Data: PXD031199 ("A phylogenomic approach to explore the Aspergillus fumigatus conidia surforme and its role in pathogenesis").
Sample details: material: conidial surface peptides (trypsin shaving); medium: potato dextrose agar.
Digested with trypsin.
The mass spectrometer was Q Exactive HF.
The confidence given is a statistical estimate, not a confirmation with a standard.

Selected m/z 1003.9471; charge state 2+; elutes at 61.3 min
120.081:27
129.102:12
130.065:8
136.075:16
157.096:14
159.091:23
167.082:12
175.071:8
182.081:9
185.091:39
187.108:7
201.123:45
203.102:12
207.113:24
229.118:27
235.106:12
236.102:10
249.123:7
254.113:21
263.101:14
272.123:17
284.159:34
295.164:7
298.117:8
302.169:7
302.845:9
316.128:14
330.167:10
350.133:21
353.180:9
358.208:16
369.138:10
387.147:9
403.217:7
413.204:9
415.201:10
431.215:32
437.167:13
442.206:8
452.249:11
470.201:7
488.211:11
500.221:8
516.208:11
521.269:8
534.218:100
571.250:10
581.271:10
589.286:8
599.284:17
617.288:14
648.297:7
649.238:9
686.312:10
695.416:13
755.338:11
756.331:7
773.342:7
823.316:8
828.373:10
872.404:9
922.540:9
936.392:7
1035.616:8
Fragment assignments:
* 182.081 = y1 +Y
* 295.164 = y2 +I
* 828.373 = y7
* 203.102 = b2 +TT
* 302.169 = b3 +V
* 431.215 = b4 +E
* 617.288 = b5 +W
* 185.091 = b2-H2O
* 284.159 = b3-H2O
* 413.204 = b4-H2O
* 599.284 = b5-H2O
* 686.312 = b6-H2O
* 773.342 = b7-H2O
* 872.404 = b8-H2O
* 403.217 = a4
* 254.113 = internal PSS-H2O
* 272.123 = internal PSS
* 330.167 = internal TVE
* 350.133 = internal SFD
* 387.147 = internal SSDP
* 437.167 = internal SSFD
* 534.218 = internal PSSFD
* 120.081 = imm F
* 136.075 = imm Y
* 159.091 = imm W
Sequences that fit:
1. TTVEWSSVSSDPSSFDIY, 90%
Calculated mass: 2005.8793 Da | Share of listed intensity explained: 52% | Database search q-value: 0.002 | Neutral mass: 2005.880 Da | Order not shown by the fragments: S6-D11, P12-D16